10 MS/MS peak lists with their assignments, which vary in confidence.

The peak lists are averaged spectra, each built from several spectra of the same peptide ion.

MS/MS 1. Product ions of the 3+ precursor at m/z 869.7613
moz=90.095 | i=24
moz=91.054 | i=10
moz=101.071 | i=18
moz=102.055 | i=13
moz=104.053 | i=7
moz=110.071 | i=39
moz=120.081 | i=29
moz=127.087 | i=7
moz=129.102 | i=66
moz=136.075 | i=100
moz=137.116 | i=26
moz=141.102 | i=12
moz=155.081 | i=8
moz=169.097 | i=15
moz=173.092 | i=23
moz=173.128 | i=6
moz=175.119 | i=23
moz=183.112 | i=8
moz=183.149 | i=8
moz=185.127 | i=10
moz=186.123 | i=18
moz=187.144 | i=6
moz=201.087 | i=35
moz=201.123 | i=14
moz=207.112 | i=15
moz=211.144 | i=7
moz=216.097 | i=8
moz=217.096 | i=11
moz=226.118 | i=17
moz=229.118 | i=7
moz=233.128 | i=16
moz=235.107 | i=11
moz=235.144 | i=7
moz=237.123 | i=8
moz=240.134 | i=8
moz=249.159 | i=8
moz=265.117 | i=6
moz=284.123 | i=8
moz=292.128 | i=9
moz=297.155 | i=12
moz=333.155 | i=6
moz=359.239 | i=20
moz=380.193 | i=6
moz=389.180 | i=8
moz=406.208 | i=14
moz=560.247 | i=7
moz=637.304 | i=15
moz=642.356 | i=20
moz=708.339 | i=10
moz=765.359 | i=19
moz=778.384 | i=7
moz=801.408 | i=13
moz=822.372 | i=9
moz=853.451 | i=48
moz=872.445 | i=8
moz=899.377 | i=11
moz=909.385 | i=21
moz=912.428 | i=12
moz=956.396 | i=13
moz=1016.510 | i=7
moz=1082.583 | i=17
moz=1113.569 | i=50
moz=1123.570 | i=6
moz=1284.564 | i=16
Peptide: YAKLQKN(deam)EC(cam)QVMPYPNPADIAR 80%; else YAKLQKNEC(cam)Q(deam)VMPYPNPADIAR 5%; else anything else 15%
Too few site-determining ions to place the modification firmly.
From protein: Dipeptide-binding protein (dppA, P23847)
Taxon: Escherichia coli
Fragment ions, assuming the first:
101.071  immonium Q
102.055  immonium E
104.053  immonium M
136.075  immonium Y
175.119  y1
207.112  a2
217.096  b2-H2O
235.107  b2
284.123  int(PAD)
359.239  y3
380.193  int(PNPA)
642.356  y6
853.451  y8
1016.510  y9
1113.569  y10

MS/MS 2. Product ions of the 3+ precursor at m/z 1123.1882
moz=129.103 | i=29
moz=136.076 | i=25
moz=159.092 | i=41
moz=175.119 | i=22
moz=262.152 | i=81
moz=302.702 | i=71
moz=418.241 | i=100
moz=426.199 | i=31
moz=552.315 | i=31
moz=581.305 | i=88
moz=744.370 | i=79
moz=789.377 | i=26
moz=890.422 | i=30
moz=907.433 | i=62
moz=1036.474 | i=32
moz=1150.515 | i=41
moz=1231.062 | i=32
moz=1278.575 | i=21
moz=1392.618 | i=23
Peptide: YTN(deam)GGLTVTPGIGVQWNSENQNEYYYGVSR 80%; else YTNGGLTVTPGIGVQWN(deam)SENQNEYYYGVSR 5%
Too few site-determining ions to place the modification firmly.
From protein: MltA-interacting protein (mipA, P0A908)
Taxon: Escherichia coli
Fragment ions, assuming the first:
136.076  immonium Y
159.092  immonium W
175.119  y1
262.152  y2
418.241  y4
552.315  int(PGIGVQ)
581.305  y5
744.370  y6
789.377  b8-H2O
890.422  b9-H2O
907.433  y7
1036.474  y8
1150.515  y9
1278.575  y10
1392.618  y11

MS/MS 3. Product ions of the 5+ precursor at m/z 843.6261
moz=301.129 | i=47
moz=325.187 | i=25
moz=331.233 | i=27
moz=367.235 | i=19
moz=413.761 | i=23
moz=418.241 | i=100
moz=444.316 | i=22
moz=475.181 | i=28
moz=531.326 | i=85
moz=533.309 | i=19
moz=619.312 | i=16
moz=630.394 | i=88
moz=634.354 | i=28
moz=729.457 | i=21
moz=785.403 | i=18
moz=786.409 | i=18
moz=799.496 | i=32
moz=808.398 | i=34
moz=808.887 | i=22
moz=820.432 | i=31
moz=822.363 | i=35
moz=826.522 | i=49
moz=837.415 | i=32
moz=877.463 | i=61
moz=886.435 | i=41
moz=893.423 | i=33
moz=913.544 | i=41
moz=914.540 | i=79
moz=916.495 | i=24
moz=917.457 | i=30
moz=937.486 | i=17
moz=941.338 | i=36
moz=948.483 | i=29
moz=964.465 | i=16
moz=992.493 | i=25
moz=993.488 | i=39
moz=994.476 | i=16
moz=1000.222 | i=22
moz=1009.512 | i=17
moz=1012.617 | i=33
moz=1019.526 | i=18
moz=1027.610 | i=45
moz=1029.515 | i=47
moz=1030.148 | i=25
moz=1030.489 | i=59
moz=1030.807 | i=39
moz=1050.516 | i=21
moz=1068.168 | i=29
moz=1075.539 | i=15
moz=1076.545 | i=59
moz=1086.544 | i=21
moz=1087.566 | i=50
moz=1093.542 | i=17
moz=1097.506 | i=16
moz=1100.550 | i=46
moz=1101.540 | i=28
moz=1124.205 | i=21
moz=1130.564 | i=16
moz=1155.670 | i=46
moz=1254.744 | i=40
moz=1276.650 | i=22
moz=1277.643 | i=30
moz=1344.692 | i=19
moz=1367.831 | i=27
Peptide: YHM(ox)GFSSDFQTDGGLVHLALAFN(deam)PSHLEIVSPVVIGSVR 55%; else YHM(ox)GFSSDFQ(deam)TDGGLVHLALAFNPSHLEIVSPVVIGSVR 35%
Too few site-determining ions to place the modification firmly.
From protein: 2-oxoglutarate dehydrogenase E1 component (sucA, P0AFG3)
Taxon: Escherichia coli
Fragment ions, assuming the first:
301.129  b2
413.761  y8²⁺
418.241  y4
531.326  y5
630.394  y6
729.457  y7
826.522  y8
913.544  y9
941.338  b8
1000.222  y29³⁺
1012.617  y10
1030.489  b28³⁺
1030.807  b28³⁺ 13C
1068.168  b29³⁺
1254.744  y12
1367.831  y13

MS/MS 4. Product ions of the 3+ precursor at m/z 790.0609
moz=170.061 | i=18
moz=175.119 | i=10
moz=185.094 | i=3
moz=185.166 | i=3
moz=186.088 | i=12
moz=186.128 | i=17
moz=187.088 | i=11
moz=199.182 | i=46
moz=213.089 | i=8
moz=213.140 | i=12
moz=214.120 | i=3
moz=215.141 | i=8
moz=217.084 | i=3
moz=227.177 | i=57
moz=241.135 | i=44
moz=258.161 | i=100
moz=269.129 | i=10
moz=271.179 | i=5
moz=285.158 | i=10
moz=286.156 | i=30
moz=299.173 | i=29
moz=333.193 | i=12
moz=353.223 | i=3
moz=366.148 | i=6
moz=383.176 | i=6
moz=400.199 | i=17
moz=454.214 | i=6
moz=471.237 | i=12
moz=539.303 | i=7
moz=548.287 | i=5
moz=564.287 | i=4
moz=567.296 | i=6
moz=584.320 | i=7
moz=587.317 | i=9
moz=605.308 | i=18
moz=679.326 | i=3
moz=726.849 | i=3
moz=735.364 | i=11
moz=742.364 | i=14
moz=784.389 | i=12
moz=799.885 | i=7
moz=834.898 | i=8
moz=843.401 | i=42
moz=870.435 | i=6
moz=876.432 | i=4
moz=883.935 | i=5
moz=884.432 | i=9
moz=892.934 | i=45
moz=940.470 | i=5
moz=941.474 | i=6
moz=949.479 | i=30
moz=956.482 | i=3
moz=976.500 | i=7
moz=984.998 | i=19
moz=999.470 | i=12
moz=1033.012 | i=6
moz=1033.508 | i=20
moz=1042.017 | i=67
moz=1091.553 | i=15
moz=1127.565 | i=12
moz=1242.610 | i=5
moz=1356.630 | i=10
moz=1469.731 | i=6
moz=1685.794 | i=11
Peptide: WVNALVSELNDKEQHGSQWK 80%; else WVNALVSELNN(deam)KEQHGSQWK 5%
Fragment ions, assuming the first:
186.088  int(NA)
186.128  int(VN-CO)
214.120  int(VN)
217.084  int(SE)
258.161  a2
285.158  int(VNA)
286.156  b2
299.173  int(NAL)
333.193  y2
383.176  b3-NH3
400.199  b3
454.214  b4-NH3
471.237  b4
548.287  y4
564.287  y9²⁺
567.296  b5-NH3
584.320  b5
605.308  y5
726.849  y12-NH3²⁺
735.364  y12²⁺
742.364  y6
784.389  precursor-NH3³⁺
799.885  y13²⁺
834.898  y14-NH3²⁺
843.401  y14²⁺
870.435  y7
883.935  y15-H2O²⁺
884.432  y15-NH3²⁺
892.934  y15²⁺
940.470  y16-H2O²⁺
949.479  y16²⁺
984.998  y17²⁺
999.470  y8
1033.012  y18-H2O²⁺
1033.508  y18-NH3²⁺
1042.017  y18²⁺
1091.553  y19²⁺
1127.565  y9
1356.630  y11
1469.731  y12
1685.794  y14

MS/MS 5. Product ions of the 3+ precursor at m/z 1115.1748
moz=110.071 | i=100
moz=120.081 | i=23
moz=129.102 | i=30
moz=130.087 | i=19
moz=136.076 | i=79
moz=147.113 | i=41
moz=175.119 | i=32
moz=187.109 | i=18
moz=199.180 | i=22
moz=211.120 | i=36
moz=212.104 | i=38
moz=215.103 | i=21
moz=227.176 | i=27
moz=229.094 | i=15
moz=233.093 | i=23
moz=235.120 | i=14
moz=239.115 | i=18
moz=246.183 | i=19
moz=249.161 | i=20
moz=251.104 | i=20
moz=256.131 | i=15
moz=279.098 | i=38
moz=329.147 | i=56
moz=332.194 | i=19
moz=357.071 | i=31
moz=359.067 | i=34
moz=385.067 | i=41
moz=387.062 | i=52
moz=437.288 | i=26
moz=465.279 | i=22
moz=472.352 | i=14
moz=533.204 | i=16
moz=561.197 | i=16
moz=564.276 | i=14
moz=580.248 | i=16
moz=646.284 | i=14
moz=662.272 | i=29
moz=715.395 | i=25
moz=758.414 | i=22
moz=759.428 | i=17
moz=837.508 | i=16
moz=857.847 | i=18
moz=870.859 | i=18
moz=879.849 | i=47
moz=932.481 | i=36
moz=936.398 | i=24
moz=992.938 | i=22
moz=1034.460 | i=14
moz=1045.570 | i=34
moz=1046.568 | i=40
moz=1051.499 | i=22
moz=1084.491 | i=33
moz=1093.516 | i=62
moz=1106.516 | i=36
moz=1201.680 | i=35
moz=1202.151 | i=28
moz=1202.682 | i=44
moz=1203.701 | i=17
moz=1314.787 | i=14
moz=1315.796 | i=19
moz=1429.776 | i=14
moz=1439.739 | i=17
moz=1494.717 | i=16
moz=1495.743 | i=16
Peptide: YDAN(deam)NIYLATTYSETQN(deam)MTVFADHFVANK 25%; else YDANN(deam)IYLATTYSETQN(deam)MTVFADHFVANK 25%; else YDAN(deam)N(deam)IYLATTYSETQNMTVFADHFVANK 5%; else anything else 45%
Too few site-determining ions to place the modification firmly.
Fragment ions, assuming the first:
110.071  immonium H
120.081  immonium F
129.102  y1-H2O
130.087  y1-NH3
136.076  immonium Y
147.113  y1
251.104  a2
279.098  b2
332.194  y3
561.197  b5-H2O
715.395  y6
1093.516  y19-H2O²⁺
1494.717  y13
1495.743  y13 13C

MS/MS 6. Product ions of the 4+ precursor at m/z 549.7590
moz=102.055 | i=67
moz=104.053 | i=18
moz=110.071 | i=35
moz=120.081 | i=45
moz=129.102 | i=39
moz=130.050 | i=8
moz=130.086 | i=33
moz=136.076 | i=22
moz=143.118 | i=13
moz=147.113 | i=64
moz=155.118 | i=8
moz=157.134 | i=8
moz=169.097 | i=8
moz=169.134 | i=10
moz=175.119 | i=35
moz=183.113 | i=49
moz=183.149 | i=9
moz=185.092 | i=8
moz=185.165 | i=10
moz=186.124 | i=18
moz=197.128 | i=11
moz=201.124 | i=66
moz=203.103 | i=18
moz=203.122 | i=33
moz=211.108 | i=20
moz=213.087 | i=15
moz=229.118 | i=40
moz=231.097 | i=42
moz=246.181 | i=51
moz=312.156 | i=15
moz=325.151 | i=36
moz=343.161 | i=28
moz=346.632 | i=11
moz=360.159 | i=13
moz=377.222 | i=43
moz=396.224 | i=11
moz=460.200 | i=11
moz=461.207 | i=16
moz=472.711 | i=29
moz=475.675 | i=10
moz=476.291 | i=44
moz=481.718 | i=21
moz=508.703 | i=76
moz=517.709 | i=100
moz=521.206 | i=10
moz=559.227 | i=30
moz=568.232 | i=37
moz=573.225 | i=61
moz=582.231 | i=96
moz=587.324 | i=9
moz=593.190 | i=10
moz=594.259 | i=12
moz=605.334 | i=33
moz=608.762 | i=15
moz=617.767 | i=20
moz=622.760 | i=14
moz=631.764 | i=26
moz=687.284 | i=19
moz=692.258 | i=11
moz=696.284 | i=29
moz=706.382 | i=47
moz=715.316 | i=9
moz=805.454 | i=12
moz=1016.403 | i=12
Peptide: EVNVPDIGGDEVEVTEVMVK and a potassium ion in place of a proton (+37.956 Da), position not fixed by the fragments 99%
From protein: Dihydrolipoyllysine-residue acetyltransferase component of pyruvate dehydrogenase complex (aceF, P06959)
Taxon: Escherichia coli
Fragment ions:
102.055  a1
104.053  immonium M
129.102  y1-H2O
130.086  y1-NH3
147.113  y1
201.124  a2
211.108  b2-H2O
229.118  b2
246.181  y2
325.151  b3-H2O
343.161  b3
360.159  int(EVM)
377.222  y3
461.207  int(TEVM)
476.291  y4
587.324  y5-H2O
593.190  int(PD(k)IGGD)
605.334  y5
706.382  y6
805.454  y7
1016.403  b10-H2O

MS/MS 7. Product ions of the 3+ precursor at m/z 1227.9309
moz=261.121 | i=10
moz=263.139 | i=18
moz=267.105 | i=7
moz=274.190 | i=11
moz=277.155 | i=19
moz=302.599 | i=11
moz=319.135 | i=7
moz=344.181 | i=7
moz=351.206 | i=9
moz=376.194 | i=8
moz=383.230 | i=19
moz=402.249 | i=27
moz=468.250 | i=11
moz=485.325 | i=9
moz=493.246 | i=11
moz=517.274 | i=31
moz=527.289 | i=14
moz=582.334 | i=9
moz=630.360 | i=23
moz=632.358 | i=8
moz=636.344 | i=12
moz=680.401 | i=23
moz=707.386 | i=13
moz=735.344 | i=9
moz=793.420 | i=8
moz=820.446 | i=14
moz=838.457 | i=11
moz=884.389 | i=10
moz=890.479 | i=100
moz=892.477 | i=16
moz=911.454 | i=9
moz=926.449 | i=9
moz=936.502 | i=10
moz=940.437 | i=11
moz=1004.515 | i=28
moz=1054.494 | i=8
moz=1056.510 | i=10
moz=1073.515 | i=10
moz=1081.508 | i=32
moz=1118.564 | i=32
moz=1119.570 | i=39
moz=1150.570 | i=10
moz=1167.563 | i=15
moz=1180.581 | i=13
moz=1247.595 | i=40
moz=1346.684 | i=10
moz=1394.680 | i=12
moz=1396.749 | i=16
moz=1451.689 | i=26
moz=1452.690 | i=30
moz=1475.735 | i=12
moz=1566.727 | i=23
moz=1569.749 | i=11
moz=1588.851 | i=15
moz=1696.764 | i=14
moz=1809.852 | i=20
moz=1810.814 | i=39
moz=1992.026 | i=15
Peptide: YLSFLTLKPTM(ox)YIANVN(deam)EDGFENNPYLDQVR 90%; else YLSFLTLKPTM(ox)YIAN(deam)VNEDGFENNPYLDQVR 10%
Too few site-determining ions to place the modification firmly.
Bond coverage: 15 of 30
From protein: Ribosome-binding ATPase YchF (ychF, P0ABU2)
Taxon: Escherichia coli
Order taken from the database: Y1-L2, S3-L7, K8-V16, N17-E18, V30-R31
Fragment ions, assuming the first:
261.121  int(PY)
274.190  y2
277.155  b2
402.249  y3
493.246  b4-H2O
517.274  y4
630.360  y5
707.386  b6-H2O
793.420  y6
820.446  b7-H2O
838.457  b7
890.479  y7
936.502  b16²⁺
1004.515  y8
1118.564  y9
1119.570  y9 13C
1247.595  y10
1394.680  y11
1451.689  y12
1452.690  y12 13C
1566.727  y13
1810.814  y15

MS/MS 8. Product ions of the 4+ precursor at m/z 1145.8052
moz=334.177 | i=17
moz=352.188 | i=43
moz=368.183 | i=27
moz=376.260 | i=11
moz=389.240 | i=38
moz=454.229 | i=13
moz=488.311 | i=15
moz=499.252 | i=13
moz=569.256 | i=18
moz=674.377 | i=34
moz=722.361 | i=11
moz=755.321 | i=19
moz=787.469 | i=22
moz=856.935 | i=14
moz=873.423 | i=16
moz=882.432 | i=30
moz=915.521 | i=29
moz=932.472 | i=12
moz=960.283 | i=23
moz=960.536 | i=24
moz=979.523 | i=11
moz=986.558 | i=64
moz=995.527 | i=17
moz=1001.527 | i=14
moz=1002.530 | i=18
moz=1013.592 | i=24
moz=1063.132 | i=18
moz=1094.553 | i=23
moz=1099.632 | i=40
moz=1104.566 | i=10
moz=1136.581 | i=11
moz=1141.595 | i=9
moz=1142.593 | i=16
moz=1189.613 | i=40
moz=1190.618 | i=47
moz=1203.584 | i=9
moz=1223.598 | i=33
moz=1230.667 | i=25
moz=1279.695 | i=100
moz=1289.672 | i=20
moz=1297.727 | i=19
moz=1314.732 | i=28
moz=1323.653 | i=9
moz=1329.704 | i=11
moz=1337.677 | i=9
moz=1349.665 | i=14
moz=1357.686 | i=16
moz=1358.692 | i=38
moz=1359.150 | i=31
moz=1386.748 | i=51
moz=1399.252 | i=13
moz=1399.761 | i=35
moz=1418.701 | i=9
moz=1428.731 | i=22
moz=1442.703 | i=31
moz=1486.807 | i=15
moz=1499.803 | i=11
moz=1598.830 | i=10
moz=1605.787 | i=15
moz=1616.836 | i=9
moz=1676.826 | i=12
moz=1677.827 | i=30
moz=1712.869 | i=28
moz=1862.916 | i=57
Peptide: WSDVVIHNNTLYYTGVPEN(deam)LDADAFEQTAN(deam)TLAQIDAVLEK 50%; else WSDVVIHNNTLYYTGVPEN(deam)LDADAFEQ(deam)TANTLAQIDAVLEK 25%; else WSDVVIHNNTLYYTGVPENLDADAFEQ(deam)TAN(deam)TLAQIDAVLEK 15%
Too few site-determining ions to place the modification firmly.
From protein: RutC family protein YoaB (yoaB, P0AEB7)
Taxon: Escherichia coli
Fragment ions, assuming the first:
389.240  y3
488.311  y4
674.377  y6
787.469  y7
873.423  b15-H2O²⁺
882.432  b15²⁺
915.521  y8
986.558  y9
1099.632  y10
1297.727  y12-H2O
1386.748  y13
1418.701  b25²⁺
1428.731  y27-H2O²⁺
1442.703  b12
1598.830  y15-NH3
1605.787  b13
1862.916  b16

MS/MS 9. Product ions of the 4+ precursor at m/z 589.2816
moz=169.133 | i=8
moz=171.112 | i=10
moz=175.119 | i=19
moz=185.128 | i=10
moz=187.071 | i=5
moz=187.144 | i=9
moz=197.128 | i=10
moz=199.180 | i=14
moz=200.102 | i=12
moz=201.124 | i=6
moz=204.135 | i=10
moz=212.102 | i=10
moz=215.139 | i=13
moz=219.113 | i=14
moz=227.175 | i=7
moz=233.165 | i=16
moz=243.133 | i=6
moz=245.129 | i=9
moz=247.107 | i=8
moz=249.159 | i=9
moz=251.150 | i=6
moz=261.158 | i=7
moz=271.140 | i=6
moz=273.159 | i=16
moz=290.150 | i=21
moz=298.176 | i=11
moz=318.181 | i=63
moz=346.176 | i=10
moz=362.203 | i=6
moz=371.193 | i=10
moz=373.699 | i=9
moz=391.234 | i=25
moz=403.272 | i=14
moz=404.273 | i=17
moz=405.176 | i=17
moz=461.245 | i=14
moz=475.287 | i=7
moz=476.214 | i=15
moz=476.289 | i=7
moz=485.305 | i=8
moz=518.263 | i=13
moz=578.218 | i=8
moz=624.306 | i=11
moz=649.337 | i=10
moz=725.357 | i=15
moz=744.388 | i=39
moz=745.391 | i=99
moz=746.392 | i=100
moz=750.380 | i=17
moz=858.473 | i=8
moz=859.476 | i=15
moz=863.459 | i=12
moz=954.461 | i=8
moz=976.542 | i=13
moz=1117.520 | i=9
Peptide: YDANNIYLAAQYTQTYNATR 90%
Bond coverage: 7 of 19
From protein: Outer membrane porin C (ompC, P06996)
Taxon: Escherichia coli
Order taken from the database: Y1-N5, I6-Q11, T13-Q14, N17-T19
Fragment ions:
175.119  y1
461.245  y4
578.218  b5
624.306  y5
725.357  y6
954.461  y8
1117.520  y9

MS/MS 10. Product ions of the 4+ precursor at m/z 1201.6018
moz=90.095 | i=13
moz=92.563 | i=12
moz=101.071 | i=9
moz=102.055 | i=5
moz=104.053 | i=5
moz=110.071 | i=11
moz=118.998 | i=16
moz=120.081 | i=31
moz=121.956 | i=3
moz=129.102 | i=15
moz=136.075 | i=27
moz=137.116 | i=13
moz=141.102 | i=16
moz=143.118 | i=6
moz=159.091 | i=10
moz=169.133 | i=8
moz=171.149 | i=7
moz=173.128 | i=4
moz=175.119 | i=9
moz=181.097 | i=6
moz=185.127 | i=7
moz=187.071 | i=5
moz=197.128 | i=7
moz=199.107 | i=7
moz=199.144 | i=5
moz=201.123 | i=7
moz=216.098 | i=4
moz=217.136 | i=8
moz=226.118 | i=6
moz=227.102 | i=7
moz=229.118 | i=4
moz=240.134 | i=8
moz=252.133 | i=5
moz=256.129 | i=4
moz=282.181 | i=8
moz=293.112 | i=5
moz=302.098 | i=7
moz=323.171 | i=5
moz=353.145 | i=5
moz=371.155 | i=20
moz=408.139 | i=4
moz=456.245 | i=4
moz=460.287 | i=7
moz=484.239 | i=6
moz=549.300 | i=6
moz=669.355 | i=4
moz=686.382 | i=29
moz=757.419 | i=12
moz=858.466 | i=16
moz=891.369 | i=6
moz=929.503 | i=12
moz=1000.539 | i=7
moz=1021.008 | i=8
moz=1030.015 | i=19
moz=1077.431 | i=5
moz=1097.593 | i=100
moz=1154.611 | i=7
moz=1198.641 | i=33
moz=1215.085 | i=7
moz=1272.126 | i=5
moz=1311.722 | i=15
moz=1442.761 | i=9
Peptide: VVNDGIKYVIGHLC(cam)SSSTQPASDIYEDEGILMITPAATAPELTAR 90%
Bond coverage: 14 of 44
From protein: Leu/Ile/Val-binding protein (livJ, P0AD96)
Taxon: Escherichia coli
Order taken from the database: N3-Q19, P20-D23, I24-L31, P40-E41, L42-A44
Fragment ions:
101.071  immonium Q
102.055  immonium E
104.053  immonium M
110.071  immonium H
136.075  immonium Y
171.149  a2
175.119  y1
181.097  int(TP-H2O)
187.071  int(EG)
199.107  int(TP)
199.144  b2
201.123  int(DI-CO)
226.118  int(QP)
227.102  int(PE)
229.118  int(DI)
240.134  int(PAA)
256.129  int(PAS)
293.112  int(YE)
302.098  int(DEG)
371.155  int(PASD)
408.139  int(YED)
460.287  y4
484.239  int(PASDI)
549.300  y11²⁺
669.355  y6-NH3
686.382  y6
757.419  y7
858.466  y8
929.503  y9
1000.539  y10
1021.008  b19-H2O²⁺
1030.015  b19²⁺
1097.593  y11
1198.641  y12
1215.085  b23²⁺
1311.722  y13
1442.761  y14

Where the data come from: Derived from Escherichia coli. Fragmentation was carried out by HCD.